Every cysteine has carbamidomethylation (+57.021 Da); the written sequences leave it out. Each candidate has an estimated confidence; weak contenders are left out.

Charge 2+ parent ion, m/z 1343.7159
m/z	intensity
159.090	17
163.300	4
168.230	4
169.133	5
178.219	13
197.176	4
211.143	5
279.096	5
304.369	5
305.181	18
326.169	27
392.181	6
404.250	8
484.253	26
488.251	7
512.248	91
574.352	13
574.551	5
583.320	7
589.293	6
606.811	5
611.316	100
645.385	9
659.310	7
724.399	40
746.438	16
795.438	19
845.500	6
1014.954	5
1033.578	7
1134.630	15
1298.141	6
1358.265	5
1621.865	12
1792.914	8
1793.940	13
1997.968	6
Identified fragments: 305.181 is y3 +SAK | 404.250 is y4 +V | 574.352 is y6 +GI | 645.385 is y7 +A | 746.438 is y8 +T | 845.500 is y9 +V | 1033.578 is y11 +ST | 1134.630 is y12 +T | 1621.865 is y16 | 1792.914 is y18 +GN | 326.169 is b3 +[Delta:H(2)C(2)]-IGE | 512.248 is b4 +W | 611.316 is b5 +V | 724.399 is b6 +L | 795.438 is b7 +A | 169.133 is a2 | 484.253 is a4 | 583.320 is a5 | 488.251 is int PYNL | 589.293 is int PYNLT | 159.090 is Imm-W
Peptide call: [Delta:H(2)C(2)]-IGEWVLAVGNPYNLTSTVTAGIVSAK, probability 0.90
PTMs: an acetaldehyde adduct on the N-terminus
Monoisotopic mass: 2685.4378 Da
Error: -7.6 ppm
Intensity explained: 82%
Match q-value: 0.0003
Protein match: Peptidase, subfamily S1B unassigned peptidases (Fjoh_0019, A5FP10)
Location: 176-201
Taxon: Flavobacterium johnsoniae

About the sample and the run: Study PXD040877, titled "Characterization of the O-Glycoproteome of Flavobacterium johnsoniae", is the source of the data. Organism(s): Flavobacterium johnsoniae UW101. Sample conditions: strain: UW101; material: soluble fraction; extract: SDS-PAGE gel bands, trypsin digest. Digested with trypsin. What were the spectra measured on? Orbitrap Fusion Lumos.